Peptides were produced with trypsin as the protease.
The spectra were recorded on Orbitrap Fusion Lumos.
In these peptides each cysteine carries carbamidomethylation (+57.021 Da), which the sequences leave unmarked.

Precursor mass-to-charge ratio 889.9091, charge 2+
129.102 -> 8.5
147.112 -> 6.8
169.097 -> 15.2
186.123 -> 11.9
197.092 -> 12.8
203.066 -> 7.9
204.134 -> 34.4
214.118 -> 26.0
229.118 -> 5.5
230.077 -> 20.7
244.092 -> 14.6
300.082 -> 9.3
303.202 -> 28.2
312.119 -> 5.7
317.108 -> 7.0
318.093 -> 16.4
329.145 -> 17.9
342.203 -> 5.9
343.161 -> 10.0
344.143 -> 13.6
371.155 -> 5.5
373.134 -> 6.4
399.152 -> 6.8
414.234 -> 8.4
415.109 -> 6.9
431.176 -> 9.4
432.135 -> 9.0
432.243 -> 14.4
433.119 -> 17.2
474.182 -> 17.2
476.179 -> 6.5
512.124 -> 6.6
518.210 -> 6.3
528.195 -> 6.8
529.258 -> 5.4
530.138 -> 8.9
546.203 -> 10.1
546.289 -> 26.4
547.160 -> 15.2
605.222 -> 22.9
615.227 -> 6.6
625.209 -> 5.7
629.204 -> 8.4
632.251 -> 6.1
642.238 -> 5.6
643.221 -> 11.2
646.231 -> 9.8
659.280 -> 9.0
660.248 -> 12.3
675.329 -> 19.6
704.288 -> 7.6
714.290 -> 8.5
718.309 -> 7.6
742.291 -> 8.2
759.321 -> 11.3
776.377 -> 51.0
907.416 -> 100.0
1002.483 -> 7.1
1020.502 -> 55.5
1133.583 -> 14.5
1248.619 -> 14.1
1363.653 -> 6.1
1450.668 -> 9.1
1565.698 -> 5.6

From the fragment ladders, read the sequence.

A precursor at m/z 889.9091 with charge 2+ means a neutral mass of 1777.804 Da.

Starting from water plus a proton (19.018), the y series reads from the C-terminus:
y1 147.112: +128.094 = K
y2 204.134: +57.022 = G
y3 303.202: +99.068 = V
y4 432.243: +129.041 = E
y5 546.289: +114.046 = N
y6 675.329: +129.040 = E
y7 776.377: +101.048 = T
y8 907.416: +131.039 = M
y9 1020.502: +113.086 = L/I
y10 1133.583: +113.081 = L/I
y11 1248.619: +115.036 = D
y13 1450.668: +202.049 = a gap, perhaps D + S
y14 1565.698: +115.030 = D
Step from the final y ion to the whole peptide (MH+): 213.11 = a gap, perhaps G + R, or N + V

Beginning at a proton (1.007), read the b ions from the N-terminus:
b2 214.118: +213.111 = a gap, perhaps G + R, or N + V
b3 329.145: +115.027 = D
b(n) 646.231: +317.086 = a gap of unknown composition
b(n) 759.321: +113.090 = L/I

Together the steps give [213.111]D[202.049]DLLMTENEVGK, with each open stretch written as its mass. Read L as L or I.

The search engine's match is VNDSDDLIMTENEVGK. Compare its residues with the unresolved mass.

The gap of 213.111 is VN, calculated 213.111.
The gap of 202.049 is SD, calculated 202.059.
Calculated mass 1777.804 Da; observed 1777.804 Da.

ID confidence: 99%
Fragment assignments: y1-H2O (129.102), y1 (147.112), a2 (186.123), b2-NH3 (197.092), internal-DS (203.066), y2 (204.134), b2 (214.118), internal-DL (229.118), internal-ND (230.077), internal-EN (244.092), internal-DSD-H2O (300.082), y3 (303.202), b3-NH3 (312.119), internal-NDS (317.108), internal-DSD (318.093), b3 (329.145), internal-DLI (342.203), internal-NEV (343.161), internal-DDL (344.143), internal-ENE (373.134), b4-NH3 (399.152), y4-H2O (414.234), internal-SDDL (431.176), internal-NDSD (432.135), y4 (432.243), internal-DSDD (433.119), internal-TENE (474.182), internal-MTEN (476.179), y5-NH3 (529.258), y5 (546.289), b6-NH3 (629.204), b6 (646.231), y6 (675.329), b7-NH3 (742.291), b7 (759.321), y7 (776.377), y8 (907.416), y9-H2O (1002.483), y9 (1020.502), y10 (1133.583), y11 (1248.619), y13 (1450.668), y14 (1565.698)